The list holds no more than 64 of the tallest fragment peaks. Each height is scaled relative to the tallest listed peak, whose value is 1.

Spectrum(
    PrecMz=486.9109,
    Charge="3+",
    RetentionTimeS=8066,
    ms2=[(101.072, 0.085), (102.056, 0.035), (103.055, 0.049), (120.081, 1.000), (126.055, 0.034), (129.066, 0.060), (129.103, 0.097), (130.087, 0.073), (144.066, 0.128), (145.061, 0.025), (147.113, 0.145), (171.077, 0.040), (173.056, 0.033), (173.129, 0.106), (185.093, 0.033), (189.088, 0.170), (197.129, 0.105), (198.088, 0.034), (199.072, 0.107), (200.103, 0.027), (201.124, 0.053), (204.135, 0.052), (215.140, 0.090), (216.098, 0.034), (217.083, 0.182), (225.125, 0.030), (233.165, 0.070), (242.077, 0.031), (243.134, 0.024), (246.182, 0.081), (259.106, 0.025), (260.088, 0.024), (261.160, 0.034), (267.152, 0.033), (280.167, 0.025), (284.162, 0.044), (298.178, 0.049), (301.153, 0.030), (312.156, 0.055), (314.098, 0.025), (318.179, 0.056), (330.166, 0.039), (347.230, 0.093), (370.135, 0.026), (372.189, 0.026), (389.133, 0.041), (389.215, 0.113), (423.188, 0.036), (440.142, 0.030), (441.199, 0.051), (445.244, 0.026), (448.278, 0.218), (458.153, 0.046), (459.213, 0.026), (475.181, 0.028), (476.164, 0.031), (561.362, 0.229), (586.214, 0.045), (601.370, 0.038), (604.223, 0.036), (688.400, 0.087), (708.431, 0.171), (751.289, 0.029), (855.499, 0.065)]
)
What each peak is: 147.113 y1 | 246.182 y2 | 347.230 y3 | 448.278 y4 | 561.362 y5 | 708.431 y6 | 855.499 y7 | 217.083 b2 | 389.133 b4 | 476.164 b5 | 604.223 b6 | 751.289 b7 | 129.103 y1-H2O | 130.087 y1-NH3 | 199.072 b2-H2O | 314.098 b3-H2O | 458.153 b5-H2O | 586.214 b6-H2O | 189.088 a2 | 145.061 int GS | 173.056 int N(+0.98)G | 173.129 int TV-CO | 197.129 int IT-H2O | 198.088 int SQ-H2O | 201.124 int TV | 215.140 int IT | 216.098 int SQ | 233.165 int FI-CO | 242.077 int N(+0.98)GS-H2O | 260.088 int N(+0.98)GS | 261.160 int FI | 101.072 Imm-Q | 120.081 Imm-F
Possible peptides:
1. DTN(+0.98)GSQFFITTVK, probability 99%
Modified residues: deamidation on N3; Calculated mass: 1457.7038 Da; Share of listed intensity explained: 73%; Backbone bonds with an ion: 10 of 12; Taxon: Homo sapiens; Residues the ladder does not order: D1-T2, N3-G4

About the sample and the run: The sample was sourced from Homo sapiens. Experimental condition: method: Q Exactive, LC-MS/MS. Digestion protease: trypsin. Peptide fragmentation: HCD.